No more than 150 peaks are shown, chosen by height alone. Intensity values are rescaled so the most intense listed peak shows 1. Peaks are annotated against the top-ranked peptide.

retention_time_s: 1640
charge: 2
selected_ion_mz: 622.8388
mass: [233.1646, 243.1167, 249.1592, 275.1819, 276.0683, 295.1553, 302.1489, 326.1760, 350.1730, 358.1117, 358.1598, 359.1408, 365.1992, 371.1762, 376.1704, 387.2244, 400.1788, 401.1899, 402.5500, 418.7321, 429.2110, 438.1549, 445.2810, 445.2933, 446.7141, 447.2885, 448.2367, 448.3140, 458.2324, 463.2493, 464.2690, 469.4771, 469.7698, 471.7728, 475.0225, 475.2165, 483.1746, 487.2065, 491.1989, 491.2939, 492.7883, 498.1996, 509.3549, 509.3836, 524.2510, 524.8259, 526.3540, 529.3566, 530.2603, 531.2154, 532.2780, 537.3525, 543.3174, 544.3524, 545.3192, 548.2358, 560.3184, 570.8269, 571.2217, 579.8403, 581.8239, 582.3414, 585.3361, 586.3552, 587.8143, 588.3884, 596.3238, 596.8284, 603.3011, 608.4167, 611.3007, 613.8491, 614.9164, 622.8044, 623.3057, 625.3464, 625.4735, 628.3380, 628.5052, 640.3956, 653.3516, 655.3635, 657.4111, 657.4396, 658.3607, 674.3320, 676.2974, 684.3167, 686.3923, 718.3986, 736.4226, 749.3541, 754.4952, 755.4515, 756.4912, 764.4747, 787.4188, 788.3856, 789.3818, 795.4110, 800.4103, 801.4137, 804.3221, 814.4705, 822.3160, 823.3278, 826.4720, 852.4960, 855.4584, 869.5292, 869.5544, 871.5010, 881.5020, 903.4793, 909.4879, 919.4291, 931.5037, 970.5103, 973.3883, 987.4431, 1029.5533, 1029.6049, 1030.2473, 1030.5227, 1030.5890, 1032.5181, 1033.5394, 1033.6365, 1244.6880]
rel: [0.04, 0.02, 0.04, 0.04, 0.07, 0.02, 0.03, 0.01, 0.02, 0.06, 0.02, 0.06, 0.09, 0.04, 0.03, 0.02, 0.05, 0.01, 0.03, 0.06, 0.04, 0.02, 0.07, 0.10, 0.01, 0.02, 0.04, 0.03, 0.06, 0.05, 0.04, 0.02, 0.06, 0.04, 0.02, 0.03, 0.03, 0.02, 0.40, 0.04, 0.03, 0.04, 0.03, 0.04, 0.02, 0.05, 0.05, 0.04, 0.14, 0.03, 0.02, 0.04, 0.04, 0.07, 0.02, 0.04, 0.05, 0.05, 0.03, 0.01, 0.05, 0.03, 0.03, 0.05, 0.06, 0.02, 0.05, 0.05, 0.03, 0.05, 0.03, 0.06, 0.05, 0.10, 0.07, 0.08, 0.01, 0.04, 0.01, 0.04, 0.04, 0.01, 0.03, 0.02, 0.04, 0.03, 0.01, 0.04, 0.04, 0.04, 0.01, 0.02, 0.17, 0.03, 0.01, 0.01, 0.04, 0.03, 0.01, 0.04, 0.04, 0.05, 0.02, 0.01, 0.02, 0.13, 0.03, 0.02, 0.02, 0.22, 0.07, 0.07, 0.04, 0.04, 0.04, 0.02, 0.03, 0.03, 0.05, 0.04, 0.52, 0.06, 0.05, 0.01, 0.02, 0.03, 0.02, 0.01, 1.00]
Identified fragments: 445.2810 y5, 544.3524 y6, 657.4396 y7, 754.4952 y8, 869.5292 y9, 1029.5533 y10, 376.1704 b3, 491.1989 b4, 800.4103 b7, 970.5103 b9, 852.4960 y9-NH3, 358.1598 b3-H2O, 359.1408 b3-NH3, 571.2217 b5-NH3, 684.3167 b6-NH3, 613.8491 precursor-H2O 2+, 1244.6880 precursor, 326.1760 internal DPL
Possible sequences:
1. SKC(+57.02)DPLVGLGAK, firm
Modifications: carbamidomethylation on C3; Calculated mass: 1243.6595 Da; Precursor mass error: +2.9 ppm; Intensity explained: 40%; Cleavages seen: 7 of 11; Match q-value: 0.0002; Order not fixed by the main ion series: S1-K2, G8-L9, G10-K12

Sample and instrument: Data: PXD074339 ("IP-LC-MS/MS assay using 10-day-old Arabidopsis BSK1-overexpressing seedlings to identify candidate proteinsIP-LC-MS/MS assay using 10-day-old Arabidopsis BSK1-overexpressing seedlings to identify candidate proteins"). The sample originates from Arabidopsis thaliana. Experimental condition: material: seedlings; time: 10 days; extract: anti-GFP immunoprecipitation. The protease used was trypsin. Setup: timsTOF Pro, CID.